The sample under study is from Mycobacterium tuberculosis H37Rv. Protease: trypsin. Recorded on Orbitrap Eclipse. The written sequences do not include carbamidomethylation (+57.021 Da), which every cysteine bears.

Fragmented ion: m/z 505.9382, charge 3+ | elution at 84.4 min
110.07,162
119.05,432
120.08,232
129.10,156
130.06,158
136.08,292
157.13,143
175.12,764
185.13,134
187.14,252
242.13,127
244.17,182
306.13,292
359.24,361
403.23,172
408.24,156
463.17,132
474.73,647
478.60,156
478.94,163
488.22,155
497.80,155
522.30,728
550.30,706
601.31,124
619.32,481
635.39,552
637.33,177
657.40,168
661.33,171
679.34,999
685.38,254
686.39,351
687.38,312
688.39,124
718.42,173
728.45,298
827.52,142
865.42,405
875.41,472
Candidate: EGVHTLPM[+15.9949]LYALR
Certainty: 0.90
Lower-ranked matches: none
Elemental formula: C68H110N18O19S | Monoisotopic mass: 1514.7915 Da | Precursor error: +0.8 ppm | Intensity explained: 31% | Bond coverage: 5 of 12 | Protein match: Nonaprenyl diphosphate synthase (grcC1, O06428) | Protein positions: 245-257 | Protein's organism: Mycobacterium tuberculosis | Residues whose order the peaks leave open: E1-L6, P7-M8, A11-L12
Annotation: [(175.12, "y1"), (359.24, "y3"), (522.30, "y4"), (635.39, "y5"), (637.33, "b6"), (718.42, "y6-CH4SO"), (619.32, "b6-H2O"), (110.07, "immonium H"), (136.08, "immonium Y")]
Likely co-fragmented peptide: M[+15.9949]WEFLDR/2 at m/z 506.73, with y3 403.23, b3 463.17, y4 550.30, y5 679.34, y6 865.42